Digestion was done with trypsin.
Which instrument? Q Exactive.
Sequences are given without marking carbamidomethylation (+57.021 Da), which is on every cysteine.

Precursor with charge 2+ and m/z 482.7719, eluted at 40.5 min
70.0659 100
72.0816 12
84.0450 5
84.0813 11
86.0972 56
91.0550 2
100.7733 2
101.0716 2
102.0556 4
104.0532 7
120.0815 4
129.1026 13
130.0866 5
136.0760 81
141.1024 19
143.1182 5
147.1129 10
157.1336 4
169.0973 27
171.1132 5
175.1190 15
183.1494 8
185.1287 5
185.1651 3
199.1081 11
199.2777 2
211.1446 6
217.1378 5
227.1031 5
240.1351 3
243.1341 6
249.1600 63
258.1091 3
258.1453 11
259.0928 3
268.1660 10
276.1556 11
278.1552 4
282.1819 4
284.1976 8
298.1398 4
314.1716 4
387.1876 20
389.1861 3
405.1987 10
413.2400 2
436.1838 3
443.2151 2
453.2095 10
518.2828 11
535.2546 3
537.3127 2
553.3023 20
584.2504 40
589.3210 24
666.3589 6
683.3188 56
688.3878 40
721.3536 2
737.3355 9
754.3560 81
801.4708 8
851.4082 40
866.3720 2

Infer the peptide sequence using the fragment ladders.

The neutral mass of the precursor (m/z 482.7719, 2+) is 963.529 Da.

y ions in order from the C-terminus, measured from water plus a proton (19.018):
y1 147.1129: +128.0951 = K
y2 276.1556: +129.0427 = E
y3 405.1987: +129.0431 = E
y4 518.2828: +113.0841 = L/I
y5 589.3210: +71.0382 = A
y6 688.3878: +99.0668 = V
y7 801.4708: +113.0830 = L/I
Going from the last y ion to the whole peptide (MH+): 163.07 = Y

Match: YLVAIEEK, calculated mass 963.528 Da. The mass differences alone cannot distinguish L from I.

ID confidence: confident, 99%
Fragment ions: y(1) = 147.11; y(2) = 276.16; y(3) = 405.20; y(4) = 518.28; y(5) = 589.32; y(6) = 688.39; y(7) = 801.47; y(1)-H2O = 129.10; y(1)-NH3 = 130.09; y(2)-H2O = 258.15; y(3)-H2O = 387.19; a(2) = 249.16; int LVA = 284.20; int AIE = 314.17; int VAIE = 413.24; int AIEE = 443.22; imm V = 72.08; imm E-H2O = 84.05; imm K-NH3 = 84.08; imm L/I = 86.10; imm E = 102.06; imm Y = 136.08